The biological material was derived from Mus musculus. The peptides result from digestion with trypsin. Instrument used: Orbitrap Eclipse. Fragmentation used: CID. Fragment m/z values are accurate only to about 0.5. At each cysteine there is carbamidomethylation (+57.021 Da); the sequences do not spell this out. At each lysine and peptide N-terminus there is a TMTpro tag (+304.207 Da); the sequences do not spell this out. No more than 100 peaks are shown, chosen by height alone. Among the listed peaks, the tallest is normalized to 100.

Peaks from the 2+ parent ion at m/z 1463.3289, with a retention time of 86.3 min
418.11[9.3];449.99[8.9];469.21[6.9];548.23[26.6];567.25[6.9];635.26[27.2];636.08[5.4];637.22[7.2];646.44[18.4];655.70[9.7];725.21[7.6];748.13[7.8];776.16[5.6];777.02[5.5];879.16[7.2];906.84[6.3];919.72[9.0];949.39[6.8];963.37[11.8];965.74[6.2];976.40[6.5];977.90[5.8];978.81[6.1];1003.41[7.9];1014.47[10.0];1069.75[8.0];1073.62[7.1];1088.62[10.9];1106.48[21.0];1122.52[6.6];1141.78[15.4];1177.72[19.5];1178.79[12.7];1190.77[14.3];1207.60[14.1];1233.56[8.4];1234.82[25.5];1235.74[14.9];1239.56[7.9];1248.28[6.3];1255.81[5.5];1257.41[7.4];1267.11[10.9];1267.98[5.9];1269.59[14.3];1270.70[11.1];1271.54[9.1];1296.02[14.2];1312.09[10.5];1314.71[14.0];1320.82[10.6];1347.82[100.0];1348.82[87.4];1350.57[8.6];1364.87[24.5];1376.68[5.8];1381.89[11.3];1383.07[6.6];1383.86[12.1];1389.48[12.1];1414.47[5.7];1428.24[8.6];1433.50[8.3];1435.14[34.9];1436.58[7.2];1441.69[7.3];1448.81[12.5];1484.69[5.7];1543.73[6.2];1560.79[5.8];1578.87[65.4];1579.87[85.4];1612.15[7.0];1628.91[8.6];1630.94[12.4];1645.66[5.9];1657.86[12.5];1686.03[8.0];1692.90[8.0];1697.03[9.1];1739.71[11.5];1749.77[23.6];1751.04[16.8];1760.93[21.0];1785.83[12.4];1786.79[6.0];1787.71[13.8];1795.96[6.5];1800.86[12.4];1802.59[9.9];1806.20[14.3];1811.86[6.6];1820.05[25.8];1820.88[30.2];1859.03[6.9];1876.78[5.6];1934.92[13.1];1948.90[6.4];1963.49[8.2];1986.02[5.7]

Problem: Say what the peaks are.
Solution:
y2 548.23
y3 635.26
y7 1069.75
y9 1269.59
y12 1578.87
y15 1820.05
y16 1948.90
b1 418.11
b3 646.44
b7 1106.48
b8 1177.72
b9 1234.82
b10 1347.82
b12 1543.73
b14 1785.83
y8-H2O 1122.52
y12-H2O 1560.79
b7-H2O 1088.62
a13 1628.91
y3 isotope 636.08
b8 isotope 1178.79
b9 isotope 1235.74
y9 isotope 1270.70
b10 isotope 1348.82
b14 isotope 1786.79
y15 isotope 1820.88

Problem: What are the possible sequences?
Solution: LIDMLSEAGLPVIEATSFVSPK (0.99)

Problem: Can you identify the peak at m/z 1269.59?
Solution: Ion y9 is the peak at m/z 1269.59: the last 9 residues (EATSFVSPK), charge 1+.

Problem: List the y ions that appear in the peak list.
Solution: y2, y3, y7, y9, y12, y15 and y16.